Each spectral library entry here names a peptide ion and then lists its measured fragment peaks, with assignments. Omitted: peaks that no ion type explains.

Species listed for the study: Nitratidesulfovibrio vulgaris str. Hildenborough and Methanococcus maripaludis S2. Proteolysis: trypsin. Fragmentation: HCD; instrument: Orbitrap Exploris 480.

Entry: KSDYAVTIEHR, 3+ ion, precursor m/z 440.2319
110.072 -- 11 [immonium H]
136.076 -- 17 [immonium Y]
175.119 -- 25 [y1+]
187.145 -- 14 [int TI-CO]
207.113 -- 29 [int YA-CO]
212.109 -- 6 [y3-H2O++]
215.140 -- 6 [int TI]
235.109 -- 13 [int YA]
277.658 -- 9 [y4++]
312.179 -- 45 [y2+]
331.163 -- 6 [b3+]
350.137 -- 5 [int DYA]
366.132 -- 12 [int SDY]
423.215 -- 7 [y3-H2O+]
434.560 -- 5 [p-NH3+++]
437.167 -- 10 [int SDYA]
477.206 -- 6 [b4-NH3+]
494.224 -- 16 [b4+]
537.273 -- 15 [y4-NH3+]
547.252 -- 8 [b5-H2O+]
548.237 -- 11 [b5-NH3+]
554.306 -- 58 [y4+]
565.264 -- 59 [b5+]
636.342 -- 13 [a6+]
655.356 -- 100 [y5+]
664.334 -- 26 [b6+]
747.377 -- 8 [b7-H2O+]
748.368 -- 6 [b7-NH3+]
754.429 -- 16 [y6+]
765.385 -- 14 [b7+]
825.468 -- 6 [y7+]
Confidence: 99%

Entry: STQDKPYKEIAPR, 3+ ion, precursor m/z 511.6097
101.071 -- 21 [immonium Q]
161.093 -- 47 [a2+]
171.077 -- 17 [b2-H2O+]
175.120 -- 13 [y1+]
189.088 -- 33 [b2+]
244.095 -- 8 [int QD]
244.132 -- 6 [int DK]
255.145 -- 9 [y2-NH3+]
272.173 -- 83 [y2+]
343.210 -- 39 [y3+]
357.219 -- 15 [y6++]
389.220 -- 13 [int KPY]
456.295 -- 74 [y4+]
482.597 -- 25 [y12+++]
487.280 -- 42 [y8++]
505.605 -- 19 [p-H2O+++]
505.939 -- 19 [p-NH3+++]
530.264 -- 6 [b9-H2O++]
539.268 -- 11 [b9++]
551.327 -- 51 [y9++]
585.337 -- 95 [y5+]
608.839 -- 47 [y10++]
663.866 -- 40 [y11-H2O++]
664.359 -- 100 [y11-NH3++]
672.870 -- 76 [y11++]
713.434 -- 20 [y6+]
723.396 -- 14 [y12++]
876.506 -- 9 [y7+]
973.551 -- 65 [y8+]
Confidence: 99%

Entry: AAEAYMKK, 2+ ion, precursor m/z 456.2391
102.055 -- 19 [immonium E]
104.054 -- 5 [immonium M]
115.087 -- 78 [a2+]
129.103 -- 45 [y1-H2O+]
130.087 -- 9 [y1-NH3+]
136.076 -- 6 [immonium Y]
143.082 -- 77 [b2+]
147.113 -- 18 [y1+]
173.093 -- 14 [int AE-CO]
201.088 -- 21 [int AE]
235.110 -- 5 [int AY]
244.131 -- 3 [a3+]
257.199 -- 6 [y2-H2O+]
260.144 -- 18 [int MK]
272.125 -- 21 [b3+]
275.209 -- 24 [y2+]
320.682 -- 3 [y5++]
343.162 -- 7 [b4+]
364.152 -- 19 [int EAY]
366.152 -- 4 [int AYM]
376.196 -- 54 [y6-H2O++]
385.201 -- 10 [y6++]
406.250 -- 19 [y3+]
420.720 -- 40 [y7++]
423.208 -- 3 [int YMK]
435.190 -- 3 [int AEAY]
495.191 -- 3 [int EAYM]
506.230 -- 3 [b5+]
569.314 -- 35 [y4+]
640.352 -- 78 [y5+]
751.385 -- 23 [y6-H2O+]
769.394 -- 100 [y6+]
840.432 -- 33 [y7+]
Confidence: 99%